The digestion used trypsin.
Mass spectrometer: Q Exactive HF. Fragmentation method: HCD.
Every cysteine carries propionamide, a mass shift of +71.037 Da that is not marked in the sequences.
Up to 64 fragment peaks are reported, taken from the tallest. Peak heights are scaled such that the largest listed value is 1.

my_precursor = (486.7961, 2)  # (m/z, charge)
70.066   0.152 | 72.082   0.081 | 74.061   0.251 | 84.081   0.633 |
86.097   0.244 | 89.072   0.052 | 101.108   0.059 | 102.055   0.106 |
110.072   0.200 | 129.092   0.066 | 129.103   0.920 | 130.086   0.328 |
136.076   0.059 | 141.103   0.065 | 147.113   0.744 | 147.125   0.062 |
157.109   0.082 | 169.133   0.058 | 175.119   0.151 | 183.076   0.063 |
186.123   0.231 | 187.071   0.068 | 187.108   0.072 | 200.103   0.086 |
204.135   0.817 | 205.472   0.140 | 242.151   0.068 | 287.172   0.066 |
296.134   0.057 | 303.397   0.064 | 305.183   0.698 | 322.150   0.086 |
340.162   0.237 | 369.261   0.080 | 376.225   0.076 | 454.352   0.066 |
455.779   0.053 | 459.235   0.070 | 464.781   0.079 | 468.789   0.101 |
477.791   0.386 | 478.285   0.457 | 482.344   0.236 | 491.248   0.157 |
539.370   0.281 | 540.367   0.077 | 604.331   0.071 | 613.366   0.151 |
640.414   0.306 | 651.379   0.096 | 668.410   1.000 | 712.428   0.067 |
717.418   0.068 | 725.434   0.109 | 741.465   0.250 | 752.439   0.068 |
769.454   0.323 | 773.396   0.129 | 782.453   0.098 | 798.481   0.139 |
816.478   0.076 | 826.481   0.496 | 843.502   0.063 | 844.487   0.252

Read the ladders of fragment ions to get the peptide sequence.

Precursor neutral mass is 971.578 Da (m/z 486.7961, charge state 2+).

The y-ion series, read from the C-terminus, with a start of 19.018 (water plus a proton):
y1 147.113: +128.095 = K
y2 204.135: +57.022 = G
y3 305.183: +101.048 = T
y 491.248: +186.065 = possibly W, or A + D, or E + G
y 604.331: +113.083 = L/I
y 717.418: +113.087 = L/I
y 816.478: +99.060 = V
The last y ion falls 156.11 short of MH+, which corresponds to R

Series: b; read from: N-terminus; start: a proton (1.007):
b 369.261: +368.254 = residues left unassigned
b 482.344: +113.083 = L/I
b 539.370: +57.026 = G
b 668.410: +129.040 = E
b 769.454: +101.044 = T
b 826.481: +57.027 = G
What remains between the final b ion and the whole peptide (MH+, less water)? 128.09 = K

The peptide comes out as RVLLGETGK, calculated mass 971.576 Da. Telling L from I takes more than these masses.

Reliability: very high, 99%
Marked peaks: V immonium (72.082), T immonium (74.061), K-17 immonium (84.081), L/I immonium (86.097), K immonium (101.108), E immonium (102.055), y1-18 (129.103), y1-17 (130.086), y1 (147.113), y2-18 (186.123), internal GE (187.071), y2-17 (187.108), y2 (204.135), y3-18 (287.172), y3 (305.183), b3 (369.261), b7-18(2+) (376.225), a4 (454.352), prec-18(2+) (477.791), prec-17(2+) (478.285), b4 (482.344), y5 (491.248), b5 (539.370), y6 (604.331), a6 (640.414), b6-17 (651.379), b6 (668.410), y7 (717.418), a7 (741.465), b7-17 (752.439), b7 (769.454), y8-18 (798.481), y8 (816.478), b8 (826.481)